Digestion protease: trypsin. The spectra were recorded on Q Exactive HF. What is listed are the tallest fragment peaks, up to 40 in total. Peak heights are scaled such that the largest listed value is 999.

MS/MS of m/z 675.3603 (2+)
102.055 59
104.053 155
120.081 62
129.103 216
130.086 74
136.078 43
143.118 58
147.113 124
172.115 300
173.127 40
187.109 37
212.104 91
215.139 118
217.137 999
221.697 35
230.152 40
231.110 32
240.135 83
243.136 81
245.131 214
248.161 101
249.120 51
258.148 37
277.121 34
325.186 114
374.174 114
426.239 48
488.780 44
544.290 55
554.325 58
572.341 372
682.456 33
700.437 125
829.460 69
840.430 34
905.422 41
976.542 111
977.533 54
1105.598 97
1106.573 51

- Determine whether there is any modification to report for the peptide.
  The answer is no.

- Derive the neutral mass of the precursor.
  From (m/z − 1.00728) × 2 we get 1348.706 Da.

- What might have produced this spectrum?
  MIEFEKPNITK (99%)

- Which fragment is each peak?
  217.137,a2
572.341,y5
129.103,y1-H2O
245.131,b2
104.053,Imm-M
700.437,y6
147.113,y1
215.139,internal-IT
374.174,b3
325.186,internal-PNI
976.542,y8
248.161,y2
1105.598,y9
212.104,internal-PN
243.136,internal-IE
130.086,y1-NH3
120.081,Imm-F
102.055,Imm-E
554.325,y5-H2O
544.290,y9-H2O(2+)
488.780,y8(2+)
230.152,y2-H2O
277.121,internal-EF

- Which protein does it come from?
  DNA-directed RNA polymerase subunit alpha (rpoA, Q04ML1, Streptococcus pneumoniae), residues 1 to 11.